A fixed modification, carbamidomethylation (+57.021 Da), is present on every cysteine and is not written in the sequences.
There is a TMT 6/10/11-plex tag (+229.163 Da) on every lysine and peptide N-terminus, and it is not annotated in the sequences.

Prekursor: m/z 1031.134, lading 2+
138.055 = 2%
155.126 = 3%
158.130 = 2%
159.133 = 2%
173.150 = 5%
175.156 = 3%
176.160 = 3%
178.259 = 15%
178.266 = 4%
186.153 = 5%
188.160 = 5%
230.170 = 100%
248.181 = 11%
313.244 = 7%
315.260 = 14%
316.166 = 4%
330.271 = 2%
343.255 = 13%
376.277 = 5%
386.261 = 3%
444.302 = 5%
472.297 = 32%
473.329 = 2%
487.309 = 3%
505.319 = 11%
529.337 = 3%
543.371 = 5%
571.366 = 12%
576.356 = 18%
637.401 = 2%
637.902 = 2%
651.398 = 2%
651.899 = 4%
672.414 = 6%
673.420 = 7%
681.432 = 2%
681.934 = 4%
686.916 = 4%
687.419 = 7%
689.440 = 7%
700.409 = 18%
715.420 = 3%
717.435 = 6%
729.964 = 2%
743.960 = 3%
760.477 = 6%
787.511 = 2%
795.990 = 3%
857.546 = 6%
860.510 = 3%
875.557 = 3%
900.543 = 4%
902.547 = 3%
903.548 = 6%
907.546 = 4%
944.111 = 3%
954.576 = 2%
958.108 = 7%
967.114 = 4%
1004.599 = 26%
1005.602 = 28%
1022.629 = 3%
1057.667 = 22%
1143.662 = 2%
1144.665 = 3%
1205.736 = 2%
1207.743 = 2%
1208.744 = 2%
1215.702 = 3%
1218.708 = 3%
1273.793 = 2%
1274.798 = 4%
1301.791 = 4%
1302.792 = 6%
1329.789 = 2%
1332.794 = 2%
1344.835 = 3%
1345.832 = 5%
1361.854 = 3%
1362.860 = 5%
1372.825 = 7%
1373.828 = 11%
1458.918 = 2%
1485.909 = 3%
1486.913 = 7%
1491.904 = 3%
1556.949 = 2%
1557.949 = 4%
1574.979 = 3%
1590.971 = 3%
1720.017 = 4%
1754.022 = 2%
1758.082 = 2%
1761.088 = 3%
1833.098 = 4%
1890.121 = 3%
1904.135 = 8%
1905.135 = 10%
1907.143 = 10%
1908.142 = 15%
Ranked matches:
1. IEVEKPFAIAKE [confident]
Theoretical neutral mass: 2060.2490 Da
Explained intensity: 61%
Backbone bonds with an ion: 10 of 11
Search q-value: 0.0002
Organism: Cricetulus griseus
Neutral mass: 2060.253 Da
Explained peaks:
* 230.170 = whole tag
* 315.260 = a1
* 316.166 = int. PFA
* 343.255 = b1
* 444.302 = a2
* 472.297 = b2
* 487.309 = y2-H2O
* 505.319 = y2
* 543.371 = a3
* 571.366 = b3
* 576.356 = y3
* 651.398 = b7++
* 651.899 = b7++ isotope
* 672.414 = y4-NH3
* 673.420 = int. KPFA
* 681.432 = y8++
* 686.916 = b8++
* 689.440 = y4
* 700.409 = b4
* 715.420 = int. EVEK
* 760.477 = y5
* 857.546 = int. PFAIAK
* 907.546 = y6
* 1004.599 = y7
* 1005.602 = y7 isotope
* 1057.667 = b5
* 1273.793 = a7
* 1301.791 = b7
* 1302.792 = b7 isotope
* 1344.835 = y8-NH3
* 1345.832 = y8-NH3 isotope
* 1361.854 = y8
* 1372.825 = b8
* 1373.828 = b8 isotope
* 1485.909 = b9
* 1556.949 = b10

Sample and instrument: The sample analysed here came from Cricetulus griseus. The sample: tmt channels: CHO-K1-IgG cells, CHL-YN-IgG cells, lung tissue (triplicates); fraction: 12. Proteolysis was carried out with trypsin. The instrument in this experiment was Orbitrap Fusion Lumos; ions were fragmented by HCD.